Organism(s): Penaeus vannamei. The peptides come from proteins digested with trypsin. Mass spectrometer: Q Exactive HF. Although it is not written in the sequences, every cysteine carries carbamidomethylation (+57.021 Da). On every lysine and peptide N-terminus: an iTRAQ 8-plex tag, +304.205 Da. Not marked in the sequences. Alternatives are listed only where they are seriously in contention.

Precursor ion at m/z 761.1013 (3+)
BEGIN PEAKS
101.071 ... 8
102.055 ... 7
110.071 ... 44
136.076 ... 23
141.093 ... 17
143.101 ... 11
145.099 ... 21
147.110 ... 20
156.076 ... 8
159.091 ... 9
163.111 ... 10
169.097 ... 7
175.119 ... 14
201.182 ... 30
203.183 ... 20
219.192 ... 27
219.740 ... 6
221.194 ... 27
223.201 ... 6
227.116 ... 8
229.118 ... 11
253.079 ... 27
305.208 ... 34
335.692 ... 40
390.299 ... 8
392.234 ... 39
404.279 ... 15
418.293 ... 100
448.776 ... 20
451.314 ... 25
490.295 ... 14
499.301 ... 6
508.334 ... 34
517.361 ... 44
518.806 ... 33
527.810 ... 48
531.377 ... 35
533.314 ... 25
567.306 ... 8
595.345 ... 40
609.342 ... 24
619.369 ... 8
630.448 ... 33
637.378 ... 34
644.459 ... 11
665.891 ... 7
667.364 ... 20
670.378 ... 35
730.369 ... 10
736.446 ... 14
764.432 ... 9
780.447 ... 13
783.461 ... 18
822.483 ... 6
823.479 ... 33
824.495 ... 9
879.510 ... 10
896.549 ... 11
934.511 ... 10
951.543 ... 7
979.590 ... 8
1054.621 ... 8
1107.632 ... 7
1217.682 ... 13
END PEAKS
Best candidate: LDHILTGYIQSVEGK
Confidence: confident
Modifications: only the fixed ones
Formula: C89[13C]14H169N25[15N]2O30
Precursor error: -5.2 ppm
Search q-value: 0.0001
Protein: Vitelline membrane outer layer 1-like protein (C7M84_007385, A0A3R7M696)
Location: 25-39
Protein's organism: Penaeus vannamei
Precursor neutral mass: 2280.282 Da
Specificity: one end was not made by the enzyme
Residues the ladder does not order: none
Ions assigned: 451.314 -> y1, 508.334 -> y2, 637.378 -> y3, 736.446 -> y4, 823.479 -> y5, 951.543 -> y6, 418.293 -> b1, 533.314 -> b2, 670.378 -> b3, 335.692 -> b3++, 783.461 -> b4, 392.234 -> b4++, 896.549 -> b5, 448.776 -> b5++, 499.301 -> b6++, 1054.621 -> b7, 527.810 -> b7++, 1217.682 -> b8, 609.342 -> b8++, 665.891 -> b9++, 619.369 -> y3-H2O, 934.511 -> y6-NH3, 979.590 -> b6-H2O, 490.295 -> b6-H2O++, 518.806 -> b7-H2O++, 764.432 -> b11-H2O++, 390.299 -> a1, 229.118 -> internal VE, 101.071 -> imm(Q), 102.055 -> imm(E), 110.071 -> imm(H), 136.076 -> imm(Y), 305.208 -> tag ion